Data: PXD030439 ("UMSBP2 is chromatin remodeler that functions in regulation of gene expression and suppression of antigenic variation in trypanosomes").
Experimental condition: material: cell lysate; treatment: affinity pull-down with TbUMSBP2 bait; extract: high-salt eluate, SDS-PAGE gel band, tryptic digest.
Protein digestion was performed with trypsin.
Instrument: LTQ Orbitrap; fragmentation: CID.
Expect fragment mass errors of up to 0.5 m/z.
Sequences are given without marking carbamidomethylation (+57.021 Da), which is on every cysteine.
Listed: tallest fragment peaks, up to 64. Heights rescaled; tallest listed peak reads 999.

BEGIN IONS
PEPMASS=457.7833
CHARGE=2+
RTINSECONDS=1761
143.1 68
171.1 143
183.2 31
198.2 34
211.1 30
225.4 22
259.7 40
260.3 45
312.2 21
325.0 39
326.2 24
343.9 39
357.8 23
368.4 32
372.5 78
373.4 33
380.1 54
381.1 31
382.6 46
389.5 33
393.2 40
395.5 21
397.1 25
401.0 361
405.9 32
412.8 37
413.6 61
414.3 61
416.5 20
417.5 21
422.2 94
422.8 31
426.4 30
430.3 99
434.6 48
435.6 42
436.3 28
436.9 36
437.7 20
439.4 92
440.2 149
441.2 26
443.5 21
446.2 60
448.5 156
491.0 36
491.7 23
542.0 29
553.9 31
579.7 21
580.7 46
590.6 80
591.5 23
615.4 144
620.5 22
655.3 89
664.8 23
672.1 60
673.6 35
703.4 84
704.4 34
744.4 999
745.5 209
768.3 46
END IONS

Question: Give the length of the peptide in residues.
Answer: It has 8 residues.

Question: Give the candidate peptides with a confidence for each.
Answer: AVEELLLK, 0.98

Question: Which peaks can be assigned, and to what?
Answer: {"744.4": "y6", "745.5": "y6 iso1", "448.5": "prec-H2O++", "615.4": "y5", "171.1": "b2", "422.2": "y7++", "655.3": "b6", "143.1": "a2", "768.3": "b7", "260.3": "y2"}

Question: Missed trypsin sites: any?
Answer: It has none.

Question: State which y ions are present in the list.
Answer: y2, y5, y6 and y7.

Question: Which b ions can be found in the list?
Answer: b2, b6 and b7.